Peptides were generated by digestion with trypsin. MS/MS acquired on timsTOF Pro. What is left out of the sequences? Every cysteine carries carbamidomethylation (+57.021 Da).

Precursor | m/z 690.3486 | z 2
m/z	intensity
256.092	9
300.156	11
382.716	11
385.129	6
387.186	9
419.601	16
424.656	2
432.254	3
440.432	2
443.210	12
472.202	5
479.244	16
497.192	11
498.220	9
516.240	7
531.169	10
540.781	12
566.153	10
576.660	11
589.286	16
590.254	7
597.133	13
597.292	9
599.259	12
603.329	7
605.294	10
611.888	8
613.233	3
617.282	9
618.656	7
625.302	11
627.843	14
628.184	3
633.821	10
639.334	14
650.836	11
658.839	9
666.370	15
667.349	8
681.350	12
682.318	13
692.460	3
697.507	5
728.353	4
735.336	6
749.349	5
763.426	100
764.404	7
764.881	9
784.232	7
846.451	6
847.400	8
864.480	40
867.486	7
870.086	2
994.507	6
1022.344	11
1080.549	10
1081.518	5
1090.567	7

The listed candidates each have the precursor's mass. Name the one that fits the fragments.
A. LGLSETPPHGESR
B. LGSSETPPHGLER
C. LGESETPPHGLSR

Chosen: C (LGESETPPHGLSR).

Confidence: very high, 99%
Peak annotations:
763.43	y7
864.48	y8
589.29	a6
666.37	y6
681.35	precursor-H2O^2
540.78	y10^2
599.26	b6-H2O
625.30	y12-NH3^2
300.16	b3
605.29	y11^2
1080.55	y10
633.82	y12^2
387.19	b4
617.28	b6
498.22	b5-H2O
516.24	b5
846.45	y8-H2O
432.25	y4